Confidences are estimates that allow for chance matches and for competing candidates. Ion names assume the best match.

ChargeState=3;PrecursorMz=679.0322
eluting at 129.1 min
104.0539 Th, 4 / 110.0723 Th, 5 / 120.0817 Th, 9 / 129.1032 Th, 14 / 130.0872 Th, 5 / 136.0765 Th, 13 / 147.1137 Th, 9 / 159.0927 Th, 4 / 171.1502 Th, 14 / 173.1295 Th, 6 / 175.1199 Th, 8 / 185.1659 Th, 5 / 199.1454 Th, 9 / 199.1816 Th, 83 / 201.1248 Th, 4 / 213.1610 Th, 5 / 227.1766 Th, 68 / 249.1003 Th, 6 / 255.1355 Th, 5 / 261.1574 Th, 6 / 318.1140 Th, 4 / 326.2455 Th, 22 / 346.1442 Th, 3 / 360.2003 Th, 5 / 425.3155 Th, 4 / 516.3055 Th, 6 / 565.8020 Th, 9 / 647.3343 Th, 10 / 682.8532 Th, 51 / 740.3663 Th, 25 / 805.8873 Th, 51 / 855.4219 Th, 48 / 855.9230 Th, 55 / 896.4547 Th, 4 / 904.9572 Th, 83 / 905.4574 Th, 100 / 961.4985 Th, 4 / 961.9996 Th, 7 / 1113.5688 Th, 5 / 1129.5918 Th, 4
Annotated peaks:
| m/z | ion |
|---|---|
| 104.05 | M immonium |
| 136.08 | Y immonium |
| 171.15 | int VV-CO |
| 175.12 | y1+ |
| 185.17 | int IV-CO |
| 199.15 | int VV |
| 199.18 | a2+ |
| 213.16 | int IV |
| 227.18 | b2+ |
| 318.11 | int MDA |
| 326.25 | b3+ |
| 346.14 | int VMD |
| 360.20 | y3+ |
| 425.32 | b4+ |
| 516.31 | y4+ |
| 565.80 | y10++ |
| 647.33 | y11++ |
| 682.85 | y12++ |
| 740.37 | y13++ |
| 805.89 | y14++ |
| 855.42 | y15++ |
| 855.92 | y15++ isotope |
| 904.96 | y16++ |
| 905.46 | y16++ isotope |
| 961.50 | y17++ |
| 962.00 | y17++ isotope |
| 1113.57 | y10-NH3+ |
Sequences that fit:
* IIVVMDAYGSELVERGQR, 0.99
Calculated mass: 2034.0568 Da; Error: +8.8 ppm; Matched intensity: 90%; Bond coverage: 11 of 17; Protein match: Long-chain-fatty-acid--CoA ligase 1 (ACSL1, P33121); Measured neutral mass: 2034.075 Da

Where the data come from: Species sampled: Homo sapiens. Experimental condition: method: Q Exactive, LC-MS/MS. Digestion of the proteins employed trypsin. The data were collected using HCD fragmentation.